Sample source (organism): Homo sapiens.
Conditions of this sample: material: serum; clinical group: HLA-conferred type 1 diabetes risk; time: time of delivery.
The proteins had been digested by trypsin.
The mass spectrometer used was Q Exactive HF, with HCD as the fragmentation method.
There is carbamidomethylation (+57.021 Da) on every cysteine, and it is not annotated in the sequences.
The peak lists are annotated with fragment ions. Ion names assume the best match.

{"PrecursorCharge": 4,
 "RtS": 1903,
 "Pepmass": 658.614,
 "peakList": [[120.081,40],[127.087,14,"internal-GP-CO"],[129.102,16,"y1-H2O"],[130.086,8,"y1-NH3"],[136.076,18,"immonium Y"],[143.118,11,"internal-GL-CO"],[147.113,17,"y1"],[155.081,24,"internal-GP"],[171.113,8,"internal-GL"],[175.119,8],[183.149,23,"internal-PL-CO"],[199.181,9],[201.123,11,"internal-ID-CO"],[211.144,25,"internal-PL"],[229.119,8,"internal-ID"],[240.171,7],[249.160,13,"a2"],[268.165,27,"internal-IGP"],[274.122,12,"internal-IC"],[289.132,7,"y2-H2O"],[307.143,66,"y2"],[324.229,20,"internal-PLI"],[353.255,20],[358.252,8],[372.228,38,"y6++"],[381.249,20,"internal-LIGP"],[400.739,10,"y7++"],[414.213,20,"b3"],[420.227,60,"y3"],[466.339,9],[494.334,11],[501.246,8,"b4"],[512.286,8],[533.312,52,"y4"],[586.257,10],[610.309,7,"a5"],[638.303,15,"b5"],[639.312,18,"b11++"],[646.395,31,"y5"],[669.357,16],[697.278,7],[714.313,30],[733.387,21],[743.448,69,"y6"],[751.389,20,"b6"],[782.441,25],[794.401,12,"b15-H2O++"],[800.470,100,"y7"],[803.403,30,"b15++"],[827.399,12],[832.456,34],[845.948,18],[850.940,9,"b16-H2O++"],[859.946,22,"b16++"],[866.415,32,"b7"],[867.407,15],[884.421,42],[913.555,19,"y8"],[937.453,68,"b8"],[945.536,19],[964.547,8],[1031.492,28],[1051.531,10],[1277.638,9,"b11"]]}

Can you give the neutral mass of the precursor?
2630.427 Da, which is the difference m/z − 1.00728 multiplied by 4.

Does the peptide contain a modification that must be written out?
No.

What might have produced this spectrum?
IYHSHIDAPKDIASGLIGPLIICK
How sure: 99%
Next best: none found